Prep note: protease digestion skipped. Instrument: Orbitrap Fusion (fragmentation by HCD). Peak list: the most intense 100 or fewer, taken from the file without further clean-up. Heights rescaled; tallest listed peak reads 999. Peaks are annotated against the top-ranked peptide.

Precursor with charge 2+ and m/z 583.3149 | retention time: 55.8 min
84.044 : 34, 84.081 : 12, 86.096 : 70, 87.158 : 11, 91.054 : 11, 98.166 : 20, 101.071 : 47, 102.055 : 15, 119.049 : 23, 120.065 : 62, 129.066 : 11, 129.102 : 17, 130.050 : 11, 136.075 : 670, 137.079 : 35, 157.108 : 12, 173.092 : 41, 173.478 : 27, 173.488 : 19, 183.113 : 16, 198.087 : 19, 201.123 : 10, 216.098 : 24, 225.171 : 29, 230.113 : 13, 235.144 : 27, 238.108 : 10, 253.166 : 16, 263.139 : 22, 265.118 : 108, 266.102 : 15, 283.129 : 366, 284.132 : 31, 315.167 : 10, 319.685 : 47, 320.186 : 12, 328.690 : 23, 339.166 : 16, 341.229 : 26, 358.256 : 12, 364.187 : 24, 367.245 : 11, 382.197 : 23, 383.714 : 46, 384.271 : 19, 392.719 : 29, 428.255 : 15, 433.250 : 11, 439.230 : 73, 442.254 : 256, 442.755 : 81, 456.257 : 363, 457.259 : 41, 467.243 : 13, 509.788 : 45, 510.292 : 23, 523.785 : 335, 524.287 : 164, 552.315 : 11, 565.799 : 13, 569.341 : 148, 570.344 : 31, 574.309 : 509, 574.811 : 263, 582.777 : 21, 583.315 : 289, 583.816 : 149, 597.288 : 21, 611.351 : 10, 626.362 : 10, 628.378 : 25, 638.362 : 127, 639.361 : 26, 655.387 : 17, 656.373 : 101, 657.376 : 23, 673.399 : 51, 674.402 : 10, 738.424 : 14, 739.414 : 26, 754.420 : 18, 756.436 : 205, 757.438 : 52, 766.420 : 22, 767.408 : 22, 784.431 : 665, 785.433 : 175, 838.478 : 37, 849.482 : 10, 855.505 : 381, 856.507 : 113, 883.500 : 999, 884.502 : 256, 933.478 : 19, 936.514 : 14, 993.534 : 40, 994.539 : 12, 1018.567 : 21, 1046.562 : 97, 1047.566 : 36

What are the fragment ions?
mz,ion
120.07,y1
283.13,y2
382.20,y3
597.29,y5
341.23,b3
456.26,b4
569.34,b5
656.37,b6
328.69,b6²⁺
784.43,b7
392.72,b7²⁺
883.50,b8
442.25,b8²⁺
1046.56,b9
523.79,b9²⁺
102.06,y1-H2O
265.12,y2-H2O
364.19,y3-H2O
253.17,b2-NH3
439.23,b4-NH3
552.32,b5-NH3
638.36,b6-H2O
319.69,b6-H2O²⁺
766.42,b7-H2O
767.41,b7-NH3
383.71,b7-H2O²⁺
433.25,b8-H2O²⁺
628.38,a6
756.44,a7
855.51,a8
1018.57,a9
574.31,parent-H2O²⁺
583.32,parent²⁺
183.11,internal IS-H2O
198.09,internal SQ-H2O
201.12,internal IS
216.10,internal SQ
235.14,internal VY-CO
263.14,internal VY
315.17,internal SQV
84.04,Q-NH3 immonium
86.10,L/I immonium
101.07,Q immonium
136.08,Y immonium
137.08,Y immonium isotope
284.13,y2 isotope
320.19,b6-H2O²⁺ isotope
442.76,b8²⁺ isotope
457.26,b4 isotope
524.29,b9²⁺ isotope
570.34,b5 isotope
574.81,parent-H2O²⁺ isotope
583.82,parent²⁺ isotope
639.36,b6-H2O isotope
657.38,b6 isotope
757.44,a7 isotope
785.43,b7 isotope
856.51,a8 isotope
884.50,b8 isotope
1047.57,b9 isotope

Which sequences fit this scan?
RIADISQVYT
ID confidence: almost certain